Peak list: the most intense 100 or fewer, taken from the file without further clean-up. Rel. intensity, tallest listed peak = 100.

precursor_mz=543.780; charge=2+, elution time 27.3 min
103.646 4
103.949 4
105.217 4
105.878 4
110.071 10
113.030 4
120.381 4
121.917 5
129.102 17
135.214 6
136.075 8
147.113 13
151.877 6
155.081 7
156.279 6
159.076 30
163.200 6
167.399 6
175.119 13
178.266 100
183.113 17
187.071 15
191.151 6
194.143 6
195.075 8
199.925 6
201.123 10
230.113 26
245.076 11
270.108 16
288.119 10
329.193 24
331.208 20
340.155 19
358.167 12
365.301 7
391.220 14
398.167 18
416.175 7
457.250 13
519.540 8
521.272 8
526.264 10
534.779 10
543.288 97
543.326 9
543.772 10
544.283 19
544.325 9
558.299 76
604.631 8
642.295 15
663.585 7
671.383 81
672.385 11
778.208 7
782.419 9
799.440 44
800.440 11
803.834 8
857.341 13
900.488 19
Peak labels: 155.081 is internal GP, 159.076 is a2, 175.119 is y1, 187.071 is b2, 230.113 is internal TQ, 270.108 is b3-18, 288.119 is b3, 329.193 is y3, 391.220 is y7-18^2, 398.167 is b4-18, 416.175 is b4, 457.250 is y4, 534.779 is parent-18^2, 558.299 is y5, 671.383 is y6, 672.385 is y6 M+1, 782.419 is y7-17, 799.440 is y7, 800.440 is y7 M+1, 900.488 is y8
Top candidate: DATQITQGPR
Conf.: 99%
Molecular formula: C44H75N15O17; Explained intensity: 45%; Cleavages seen: 7 of 9; Measured neutral mass: 1085.545 Da; Residues whose order the peaks leave open: D1-A2, G8-P9

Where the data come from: Baboons were injected in the striatum with small or large alpha-synuclein proteopathic seeds purified from Parkinson's disease brains to study prion-like spreading in primates. Proteomics of the putamen (local) and entorhinal cortex (distant) was performed to assess temporal and spatial responses to seed injection. The enzyme used for digestion was trypsin. The spectra come from Orbitrap Fusion Lumos, and fragmentation was by HCD.